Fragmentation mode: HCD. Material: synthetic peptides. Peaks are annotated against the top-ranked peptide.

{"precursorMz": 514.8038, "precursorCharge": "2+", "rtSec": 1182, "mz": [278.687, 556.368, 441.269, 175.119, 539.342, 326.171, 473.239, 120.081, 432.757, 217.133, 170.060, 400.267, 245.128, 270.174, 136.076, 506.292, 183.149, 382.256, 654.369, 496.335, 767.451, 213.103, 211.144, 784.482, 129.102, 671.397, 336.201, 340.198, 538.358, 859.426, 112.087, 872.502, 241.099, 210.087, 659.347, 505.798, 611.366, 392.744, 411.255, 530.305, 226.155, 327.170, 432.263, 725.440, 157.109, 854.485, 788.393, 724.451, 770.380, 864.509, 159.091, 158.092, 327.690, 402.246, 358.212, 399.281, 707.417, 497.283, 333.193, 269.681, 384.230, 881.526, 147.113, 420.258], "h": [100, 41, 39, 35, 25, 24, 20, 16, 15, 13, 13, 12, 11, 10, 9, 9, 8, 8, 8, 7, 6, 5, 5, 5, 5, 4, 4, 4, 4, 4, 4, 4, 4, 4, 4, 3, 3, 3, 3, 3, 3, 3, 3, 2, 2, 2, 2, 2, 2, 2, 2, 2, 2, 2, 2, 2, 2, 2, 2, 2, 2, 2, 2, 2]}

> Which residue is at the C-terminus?
Arginine, R.

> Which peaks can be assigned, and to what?
- 175.119: y1+
- 556.368: y4+
- 278.687: y4++
- 671.397: y5+
- 336.201: y5++
- 784.482: y6+
- 392.744: y6++
- 881.526: y7+
- 441.269: y7++
- 245.128: b2+
- 358.212: b3+
- 473.239: b4+
- 854.485: b7+
- 157.109: y1-H2O+
- 158.092: y1-NH3+
- 538.358: y4-H2O+
- 539.342: y4-NH3+
- 270.174: y4-NH3++
- 654.369: y5-NH3+
- 327.690: y5-NH3++
- 767.451: y6-NH3+
- 384.230: y6-NH3++
- 864.509: y7-NH3+
- 432.263: y7-H2O++
- 432.757: y7-NH3++
- 340.198: b3-H2O+
- 217.133: a2+
- 505.798: parent-H2O++
- 506.292: parent-NH3++
- 183.149: int. PL-CO
- 211.144: int. PL
- 226.155: int. PK
- 326.171: int. PLD
- 382.256: int. PKR
- 497.283: int. DPKR
- 707.417: int. PLDPKR
- 112.087: R-NH3 immonium
- 120.081: F immonium

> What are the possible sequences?
* FPLDPKRR - 98%

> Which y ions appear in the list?
y1, y4, y5, y6 and y7.

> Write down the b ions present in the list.
b2, b3, b4 and b7.